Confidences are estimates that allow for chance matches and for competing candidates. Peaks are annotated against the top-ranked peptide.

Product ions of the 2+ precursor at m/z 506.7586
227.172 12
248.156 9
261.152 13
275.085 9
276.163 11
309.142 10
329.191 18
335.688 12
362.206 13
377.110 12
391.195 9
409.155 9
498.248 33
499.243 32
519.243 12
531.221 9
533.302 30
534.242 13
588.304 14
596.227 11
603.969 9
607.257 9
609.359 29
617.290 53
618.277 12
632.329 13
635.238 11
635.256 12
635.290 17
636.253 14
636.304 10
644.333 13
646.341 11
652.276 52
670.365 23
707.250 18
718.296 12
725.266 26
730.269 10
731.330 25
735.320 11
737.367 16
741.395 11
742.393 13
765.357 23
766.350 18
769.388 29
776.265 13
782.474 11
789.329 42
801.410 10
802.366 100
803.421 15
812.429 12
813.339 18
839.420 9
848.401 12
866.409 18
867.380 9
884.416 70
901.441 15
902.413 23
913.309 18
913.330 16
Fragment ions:
884.416 → y7
652.276 → b5
498.248 → p-NH3++
769.388 → y6
609.359 → y5
765.357 → b6
866.409 → b7
737.367 → a6
362.206 → int. TFI
377.110 → int. DC(cam)T
848.401 → b7-H2O
248.156 → y2
409.155 → int. C(cam)TF
Top candidate: KDC(cam)TFITK (confident, 99%)
Modified residues: carbamidomethylation on C3 | Error: -3.2 ppm | Intensity explained: 27% | Backbone bonds with an ion: 6 of 7 | Species: Homo sapiens | Measured neutral mass: 1011.503 Da | Stretches of unproven order: T4-F5

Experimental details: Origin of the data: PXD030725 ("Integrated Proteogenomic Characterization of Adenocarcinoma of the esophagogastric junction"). The sample derives from Homo sapiens. The digestion used trypsin. MS used: autoflex.